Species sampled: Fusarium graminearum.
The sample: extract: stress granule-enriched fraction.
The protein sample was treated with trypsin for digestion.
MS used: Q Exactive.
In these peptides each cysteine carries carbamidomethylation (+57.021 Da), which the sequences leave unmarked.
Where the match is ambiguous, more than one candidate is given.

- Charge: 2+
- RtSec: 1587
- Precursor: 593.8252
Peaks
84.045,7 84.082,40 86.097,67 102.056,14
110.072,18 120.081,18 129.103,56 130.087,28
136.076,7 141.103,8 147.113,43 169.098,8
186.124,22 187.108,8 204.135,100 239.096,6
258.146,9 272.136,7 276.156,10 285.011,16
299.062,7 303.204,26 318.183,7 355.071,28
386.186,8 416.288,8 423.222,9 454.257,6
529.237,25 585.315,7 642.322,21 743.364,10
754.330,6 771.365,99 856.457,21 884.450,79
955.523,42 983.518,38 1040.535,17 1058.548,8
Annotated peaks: {"y1": 147.113, "y2": 204.135, "y3": 303.204, "y4": 416.288, "b2": 272.136, "b4": 529.237, "b5": 642.322, "b6": 771.365, "b6++": 386.186, "b7": 884.450, "b8": 983.518, "b9": 1040.535, "y1-H2O": 129.103, "y1-NH3": 130.087, "y2-H2O": 186.124, "y2-NH3": 187.108, "a7": 856.457, "a8": 955.523, "parent-NH3++": 585.315, "imm E-H2O": 84.045, "imm K-NH3": 84.082, "imm L/I": 86.097, "imm E": 102.056}
Top candidate: RDQEIELVGK
Conf.: 99%
Runners-up: none in contention
Formula: C50H87N15O18
Calculated mass: 1185.6354 Da
Precursor error: +0.4 ppm
Bonds covered: 7 of 9
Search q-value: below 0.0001
Species: Gibberella zeae
Order taken from the database: R1-D2, Q3-E4